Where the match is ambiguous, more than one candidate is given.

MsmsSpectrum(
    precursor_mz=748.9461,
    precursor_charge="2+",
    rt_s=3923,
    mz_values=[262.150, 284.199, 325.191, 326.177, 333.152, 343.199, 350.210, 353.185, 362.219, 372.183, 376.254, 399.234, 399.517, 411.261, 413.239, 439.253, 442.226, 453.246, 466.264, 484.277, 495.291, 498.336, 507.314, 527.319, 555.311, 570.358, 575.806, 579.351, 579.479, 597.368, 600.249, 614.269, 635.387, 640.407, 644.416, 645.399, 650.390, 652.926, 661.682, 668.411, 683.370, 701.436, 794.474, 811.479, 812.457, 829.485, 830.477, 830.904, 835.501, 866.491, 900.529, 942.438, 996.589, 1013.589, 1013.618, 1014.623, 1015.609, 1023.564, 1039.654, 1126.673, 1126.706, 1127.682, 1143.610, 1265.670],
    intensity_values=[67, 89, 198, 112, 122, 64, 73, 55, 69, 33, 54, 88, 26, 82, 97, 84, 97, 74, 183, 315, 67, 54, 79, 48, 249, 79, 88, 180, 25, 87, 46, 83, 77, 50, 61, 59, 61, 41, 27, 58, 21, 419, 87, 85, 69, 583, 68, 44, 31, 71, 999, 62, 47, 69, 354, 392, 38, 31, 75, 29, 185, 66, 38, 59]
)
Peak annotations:
- 262.150: y_2
- 644.416: y_6
- 701.436: y_7
- 829.485: y_8
- 900.529: y_9
- 1013.618: y_10
- 507.314: y_10++
- 1126.706: y_11
- 484.277: b_5
- 597.368: b_6
- 668.411: b_7
- 1023.564: b_11
- 570.358: y_5-NH3
- 811.479: y_8-H2O
- 812.457: y_8-NH3
- 996.589: y_10-NH3
- 640.407: y_13-NH3++
- 353.185: b_4-H2O
- 466.264: b_5-H2O
- 579.351: b_6-H2O
- 650.390: b_7-H2O
- 284.199: GLI internal
- 1014.623: y_10 isotope
Candidate sequences:
#1 EAGLILAQGGLLVSR 99%
Molecular formula: C66H117N19O20
Calculated monoisotopic mass: 1495.8722 Da
Mass error: +3.6 ppm
Cleavages seen: 8 of 14
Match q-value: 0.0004
From protein: ABC transporter domain-containing protein (CHLRE_15g637761v5, A0A2K3CWL4)
Protein positions: 97-111
Observed mass: 1495.878 Da
Order not fixed by the main ion series: E1-L4, G10-L11, L12-V13, S14-R15

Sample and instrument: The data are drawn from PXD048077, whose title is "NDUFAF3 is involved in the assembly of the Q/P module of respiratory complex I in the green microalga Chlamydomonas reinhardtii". Sample from Chlamydomonas reinhardtii. Sample details: material: purified mitochondria; extract: immunoprecipitation eluate. Peptides were generated by digestion with trypsin. Tandem mass spectra were obtained on Q Exactive.